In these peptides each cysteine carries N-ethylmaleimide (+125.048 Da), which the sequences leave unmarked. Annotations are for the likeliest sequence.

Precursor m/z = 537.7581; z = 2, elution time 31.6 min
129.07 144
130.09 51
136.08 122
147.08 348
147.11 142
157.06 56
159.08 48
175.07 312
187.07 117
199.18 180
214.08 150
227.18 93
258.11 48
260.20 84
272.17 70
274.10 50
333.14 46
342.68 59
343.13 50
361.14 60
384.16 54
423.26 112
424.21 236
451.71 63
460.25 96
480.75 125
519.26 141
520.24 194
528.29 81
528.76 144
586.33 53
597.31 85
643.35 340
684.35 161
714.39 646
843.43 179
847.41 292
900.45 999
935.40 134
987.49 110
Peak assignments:
- y1, 147.11
- y2, 260.20
- y3, 423.26
- y4, 586.33
- y5, 643.35
- y6, 714.39
- y7, 843.43
- y8, 900.45
- y9, 987.49
- b2, 175.07
- b4, 361.14
- y1-NH3, 130.09
- b2-H2O, 157.06
- b3-H2O, 214.08
- b4-H2O, 343.13
- a2, 147.08
- a4, 333.14
- p-H2O²⁺, 528.76
- int. AG, 129.07
- int. GE-CO, 159.08
- int. GE, 187.07
- int. GEA, 258.11
- int. SGE, 274.10
- int. GYY, 384.16
- imm Y, 136.08
Match: SSGEAGYYIK (confidence 99%)
Elemental formula: C48H71N11O17
Mass error: -1.2 ppm
Explained intensity: 69%
Bonds covered: 9 of 9
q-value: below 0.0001
Precursor neutral mass: 1073.502 Da
Peptide ends: one end was not made by the enzyme

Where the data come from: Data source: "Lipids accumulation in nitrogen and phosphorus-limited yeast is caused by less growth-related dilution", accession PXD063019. The study covers Yarrowia lipolytica and Rhodotorula toruloides. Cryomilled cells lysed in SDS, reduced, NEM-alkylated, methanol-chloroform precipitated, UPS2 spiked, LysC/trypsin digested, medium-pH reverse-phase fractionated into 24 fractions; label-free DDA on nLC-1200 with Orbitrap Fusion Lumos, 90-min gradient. Conditions of this sample: strain: IFO0880; material: cells; method: label-free data-dependent acquisition, Orbitrap Fusion Lumos. Digest: trypsin. The fragmentation method was HCD.